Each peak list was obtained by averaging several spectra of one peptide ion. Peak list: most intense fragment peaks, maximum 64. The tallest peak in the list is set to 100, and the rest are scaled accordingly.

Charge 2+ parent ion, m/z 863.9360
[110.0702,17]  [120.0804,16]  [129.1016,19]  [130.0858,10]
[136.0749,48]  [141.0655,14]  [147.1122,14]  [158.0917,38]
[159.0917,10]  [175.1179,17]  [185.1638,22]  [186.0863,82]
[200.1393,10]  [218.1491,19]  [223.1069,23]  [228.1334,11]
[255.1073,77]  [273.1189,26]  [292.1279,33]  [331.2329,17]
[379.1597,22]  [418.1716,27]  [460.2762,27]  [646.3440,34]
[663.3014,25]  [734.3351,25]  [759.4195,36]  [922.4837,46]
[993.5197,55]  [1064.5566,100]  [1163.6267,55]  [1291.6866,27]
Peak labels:
129.10 y1-H2O
130.09 y1-NH3
136.07 Imm-Y
147.11 y1
158.09 a2
159.09 a2 isotope
186.09 b2
200.14 y2-H2O
218.15 y2
228.13 int(QV)
255.11 b3-H2O
273.12 b3
292.13 int(YQ)
331.23 y3
379.16 int(SYQ)
418.17 b4-H2O
460.28 y4
646.34 y6
663.30 b6
759.42 y7
922.48 y8
993.52 y9
1064.56 y10
1163.63 y11
1291.69 y12
Peptide call: NASYQVAAYLADEIAK, confident
Modified residues: none
Monoisotopic mass: 1725.8574 Da
Intensity explained: 87%
Bond coverage: 13 of 15
Residues the ladder does not order: N1-A2, A11-D12

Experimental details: Derived from Escherichia coli. Method used for fragmentation: HCD.